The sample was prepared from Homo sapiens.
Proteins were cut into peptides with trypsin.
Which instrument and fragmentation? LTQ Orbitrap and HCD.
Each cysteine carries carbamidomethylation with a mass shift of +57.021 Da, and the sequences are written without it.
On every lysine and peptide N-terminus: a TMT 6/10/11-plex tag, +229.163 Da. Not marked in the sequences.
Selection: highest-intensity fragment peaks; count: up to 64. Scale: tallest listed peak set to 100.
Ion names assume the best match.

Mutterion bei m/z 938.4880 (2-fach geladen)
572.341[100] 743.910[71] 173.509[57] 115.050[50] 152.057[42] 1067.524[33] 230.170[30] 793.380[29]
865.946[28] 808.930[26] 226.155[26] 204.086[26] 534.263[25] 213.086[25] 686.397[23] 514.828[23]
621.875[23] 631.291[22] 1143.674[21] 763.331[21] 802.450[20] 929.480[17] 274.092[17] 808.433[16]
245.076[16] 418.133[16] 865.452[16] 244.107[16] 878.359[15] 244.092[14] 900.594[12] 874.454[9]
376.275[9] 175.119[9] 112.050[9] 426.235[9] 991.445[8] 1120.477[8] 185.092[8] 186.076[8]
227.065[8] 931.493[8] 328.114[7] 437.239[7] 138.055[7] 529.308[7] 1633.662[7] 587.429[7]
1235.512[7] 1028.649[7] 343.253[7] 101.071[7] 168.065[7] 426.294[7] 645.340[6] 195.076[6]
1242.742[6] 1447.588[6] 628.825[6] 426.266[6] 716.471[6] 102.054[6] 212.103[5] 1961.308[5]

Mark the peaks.
b1 +K 587.43
b2 +E 716.47
b4 +AL 900.59
b5 +Q 1028.65
b6 +D 1143.67
b6^2 572.34
b7 +V 1242.74
b7^2 621.88
b8^2 +E 686.40
b9^2 +D 743.91
b10^2 +E 808.43
b11^2 +N 865.45
y2-NH3 244.09
parent-H2O^2 929.48
imm(Q) 101.07
imm(E) 102.05
intact tag 230.17
b10^2 M+1 808.93
b11^2 M+1 865.95

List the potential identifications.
{"KEALQDVEDENQ": "99%"}

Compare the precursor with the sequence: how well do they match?
The expected m/z is 938.4886, making the error -0.7 ppm.

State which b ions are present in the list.
b1, b2, b4, b5, b6, b7, b8, b9, b10 and b11.

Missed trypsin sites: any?
n = 1; after K1.

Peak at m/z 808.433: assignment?
Ion b10^2 is the peak at m/z 808.433: the first 10 residues (KEALQDVEDE), charge 2+.